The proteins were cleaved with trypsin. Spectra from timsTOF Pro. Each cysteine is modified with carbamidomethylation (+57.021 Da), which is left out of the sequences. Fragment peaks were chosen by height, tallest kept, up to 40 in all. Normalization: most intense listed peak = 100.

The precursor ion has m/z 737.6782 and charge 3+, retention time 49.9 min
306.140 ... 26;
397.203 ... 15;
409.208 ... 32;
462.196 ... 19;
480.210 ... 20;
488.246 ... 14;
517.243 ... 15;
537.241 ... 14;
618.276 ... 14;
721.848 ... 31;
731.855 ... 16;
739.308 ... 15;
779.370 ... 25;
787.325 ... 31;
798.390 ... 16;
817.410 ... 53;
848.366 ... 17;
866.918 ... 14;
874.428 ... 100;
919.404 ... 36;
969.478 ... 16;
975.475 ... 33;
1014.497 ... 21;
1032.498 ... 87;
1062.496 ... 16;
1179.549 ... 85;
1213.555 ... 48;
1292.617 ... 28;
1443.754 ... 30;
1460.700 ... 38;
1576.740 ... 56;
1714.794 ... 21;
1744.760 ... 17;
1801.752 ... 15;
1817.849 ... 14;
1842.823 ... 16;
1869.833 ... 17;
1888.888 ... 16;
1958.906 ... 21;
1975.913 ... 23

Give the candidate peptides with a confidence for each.
AYASSGVDPAIM[Oxidation]GTGPICATQK (99%)

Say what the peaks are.
y7 817.410; y7^2 409.208; y8 874.428; y9 975.475; y9^2 488.246; y12 1292.617; y14 1460.700; b3 306.140; b5 480.210; b9 848.366; b10 919.404; b11 1032.498; b12 1179.549; y14-H2O^2 721.848; y15-H2O^2 779.370; y17-NH3 1714.794; y19-NH3 1888.888; y20-H2O 1958.906; b5-H2O 462.196; b7-H2O 618.276; b11-H2O 1014.497; int(DPAI) 397.203

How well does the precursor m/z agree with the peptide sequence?
That is an error of -9.9 ppm, since the calculated m/z is 737.6855.